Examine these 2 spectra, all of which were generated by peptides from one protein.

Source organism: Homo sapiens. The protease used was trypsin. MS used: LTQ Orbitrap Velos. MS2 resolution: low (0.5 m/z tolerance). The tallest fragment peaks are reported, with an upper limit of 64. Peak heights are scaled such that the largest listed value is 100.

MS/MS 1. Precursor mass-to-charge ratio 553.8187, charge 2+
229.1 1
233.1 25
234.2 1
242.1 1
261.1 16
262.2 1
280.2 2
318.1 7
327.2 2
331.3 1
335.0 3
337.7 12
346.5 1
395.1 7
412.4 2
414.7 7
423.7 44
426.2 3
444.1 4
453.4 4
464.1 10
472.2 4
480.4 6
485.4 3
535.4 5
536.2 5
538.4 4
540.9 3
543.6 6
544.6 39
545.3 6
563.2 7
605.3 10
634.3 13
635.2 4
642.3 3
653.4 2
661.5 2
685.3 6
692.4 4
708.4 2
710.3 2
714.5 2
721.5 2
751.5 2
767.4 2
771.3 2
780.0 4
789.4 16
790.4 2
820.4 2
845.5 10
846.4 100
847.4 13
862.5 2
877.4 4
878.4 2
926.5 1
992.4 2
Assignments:
m/z 605.3: y(5)
m/z 692.4: y(6) +S
m/z 789.4: y(7) +P
m/z 846.4: y(8) +G
m/z 423.7: y(8)(2+)
m/z 480.4: y(9)(2+) +I
m/z 261.1: b(2) +FI
m/z 318.1: b(3) +G
m/z 926.5: b(9)
m/z 337.7: y(6)-18(2+)
m/z 710.3: b(7)-18
m/z 233.1: a(2)
m/z 544.6: precursor-18(2+)
m/z 790.4: y(7) iso1
m/z 847.4: y(8) iso1
Best hit: FIGPSPEVVR[+6.0201] (secure)

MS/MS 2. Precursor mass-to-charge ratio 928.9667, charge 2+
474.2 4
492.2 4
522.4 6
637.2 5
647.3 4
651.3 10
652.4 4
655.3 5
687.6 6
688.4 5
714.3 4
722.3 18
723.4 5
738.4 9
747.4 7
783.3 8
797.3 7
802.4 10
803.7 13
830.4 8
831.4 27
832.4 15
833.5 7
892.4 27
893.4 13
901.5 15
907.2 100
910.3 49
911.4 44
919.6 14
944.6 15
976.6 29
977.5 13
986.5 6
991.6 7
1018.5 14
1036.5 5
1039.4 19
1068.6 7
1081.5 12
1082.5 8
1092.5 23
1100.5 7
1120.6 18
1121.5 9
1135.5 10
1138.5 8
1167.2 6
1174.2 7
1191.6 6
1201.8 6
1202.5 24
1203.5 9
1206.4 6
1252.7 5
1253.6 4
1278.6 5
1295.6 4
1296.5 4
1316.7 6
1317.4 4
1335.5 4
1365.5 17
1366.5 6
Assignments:
m/z 522.4: y(4)
m/z 651.3: y(5) +E
m/z 722.3: y(6) +A
m/z 892.4: y(8) +GL
m/z 1039.4: y(9) +M[+15.9949]
m/z 1202.5: y(10) +Y
m/z 1365.5: y(11) +Y
m/z 747.4: y(12)(2+) +Q
m/z 492.2: b(4)
m/z 655.3: b(5) +Y
m/z 1135.5: b(9)
m/z 1206.4: b(10) +A
m/z 1335.5: b(11) +E
m/z 738.4: y(12)-18(2+)
m/z 474.2: b(4)-18
m/z 637.2: b(5)-18
m/z 1317.4: b(11)-18
m/z 652.4: y(5) iso1
m/z 723.4: y(6) iso1
m/z 893.4: y(8) iso1
m/z 1203.5: y(10) iso1
m/z 1366.5: y(11) iso1
Best hit: YSLQYYM[+15.9949]GLAEELVR[+6.0201] (secure)

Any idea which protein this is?
Pyruvate carboxylase, mitochondrial (PC, P11498).

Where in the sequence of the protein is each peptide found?
FIGPSPEVVR (138-147), YSLQYYMGLAEELVR (718-732).

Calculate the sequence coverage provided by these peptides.
25 out of 1178 residues (2%).